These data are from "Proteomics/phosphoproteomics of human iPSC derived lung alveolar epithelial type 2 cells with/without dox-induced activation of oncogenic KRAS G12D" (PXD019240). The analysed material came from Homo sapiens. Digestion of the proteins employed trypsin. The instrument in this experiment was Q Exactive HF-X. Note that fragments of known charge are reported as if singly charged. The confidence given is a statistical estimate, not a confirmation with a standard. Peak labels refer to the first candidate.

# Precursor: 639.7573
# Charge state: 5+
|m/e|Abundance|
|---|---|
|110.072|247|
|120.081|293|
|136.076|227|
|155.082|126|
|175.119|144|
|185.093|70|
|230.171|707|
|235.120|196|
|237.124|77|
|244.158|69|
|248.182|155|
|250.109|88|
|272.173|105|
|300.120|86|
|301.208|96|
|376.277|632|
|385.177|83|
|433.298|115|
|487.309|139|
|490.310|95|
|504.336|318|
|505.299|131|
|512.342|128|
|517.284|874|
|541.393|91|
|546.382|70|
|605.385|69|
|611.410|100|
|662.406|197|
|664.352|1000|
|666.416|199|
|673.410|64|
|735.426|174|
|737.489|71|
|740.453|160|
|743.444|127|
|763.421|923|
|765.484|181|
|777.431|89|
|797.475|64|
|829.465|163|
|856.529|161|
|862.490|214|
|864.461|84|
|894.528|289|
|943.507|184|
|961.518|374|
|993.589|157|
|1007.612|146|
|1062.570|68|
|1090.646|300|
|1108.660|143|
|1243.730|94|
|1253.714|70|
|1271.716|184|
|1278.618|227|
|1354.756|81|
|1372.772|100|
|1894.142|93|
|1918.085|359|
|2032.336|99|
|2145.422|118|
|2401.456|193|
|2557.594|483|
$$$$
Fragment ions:
mz,ion
376.28,y1 +K(tmt)
504.34,y2 +Q
605.39,y3 +T
662.41,y4 +G
777.43,y5 +D
864.46,y6 +S
961.52,y7 +P
1062.57,y8 +T
301.21,b1 +(tmt)-A
517.28,b3 +TD
664.35,b4 +F
763.42,b5 +V
862.49,b6 +V
487.31,y2-17
244.16,y2-17^2+
943.51,y7-18
735.43,a5
155.08,int PG
185.09,int PS
300.12,int PSD
512.34,int PGK(tmt)
611.41,int PGK(tmt)V
666.42,int PGPGK(tmt)
740.45,int PGK(tmt)VE
765.48,int PGPGK(tmt)V
120.08,Imm-F
136.08,Imm-Y
230.17,cleaved tag
Rank 1: (tmt)-ATDFVVPGPGK(tmt)VEITYTPSDGTQK(tmt), confident, 99%
PTMs: a TMT 6/10/11-plex tag on the N-terminus, a TMT 6/10/11-plex tag on K11 and a TMT 6/10/11-plex tag on K24 | Monoisotopic mass: 3193.7479 Da | Precursor error: +0.7 ppm | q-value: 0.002 | Protein: Isocitrate dehydrogenase [NADP] cytoplasmic (IDH1, O75874) | Location: 141-164 | Protein's organism: Homo sapiens | Precursor neutral mass: 3193.750 Da